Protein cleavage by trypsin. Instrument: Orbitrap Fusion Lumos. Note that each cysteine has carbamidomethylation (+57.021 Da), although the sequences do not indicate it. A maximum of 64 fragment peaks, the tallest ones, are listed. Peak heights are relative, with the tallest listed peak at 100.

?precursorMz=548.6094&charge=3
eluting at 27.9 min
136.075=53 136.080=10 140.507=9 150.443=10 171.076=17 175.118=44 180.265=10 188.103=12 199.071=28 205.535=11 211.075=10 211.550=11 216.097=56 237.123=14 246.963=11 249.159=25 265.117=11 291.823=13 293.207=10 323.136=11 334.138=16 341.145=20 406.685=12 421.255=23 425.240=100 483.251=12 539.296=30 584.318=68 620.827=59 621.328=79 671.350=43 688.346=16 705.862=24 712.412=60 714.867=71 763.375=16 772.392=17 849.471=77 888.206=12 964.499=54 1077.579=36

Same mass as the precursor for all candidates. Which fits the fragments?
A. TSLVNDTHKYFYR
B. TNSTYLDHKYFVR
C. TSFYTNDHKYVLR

Option B, TNSTYLDHKYFVR. Matching b and y ions: 1 for A, 13 for B and 1 for C.

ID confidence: 99%
Fragment assignments:
- immonium Y, 136.08
- y1+, 175.12
- a2+, 188.10
- b2-NH3+, 199.07
- b2+, 216.10
- internal TY-CO, 237.12
- internal TY, 265.12
- y3+, 421.26
- y6++, 425.24
- y8++, 539.30
- y4+, 584.32
- y9++, 620.83
- y9++ iso1, 621.33
- y10++, 671.35
- y11-H2O++, 705.86
- y5+, 712.41
- y11++, 714.87
- y12-NH3++, 763.38
- y6+, 849.47
- y7+, 964.50
- y8+, 1077.58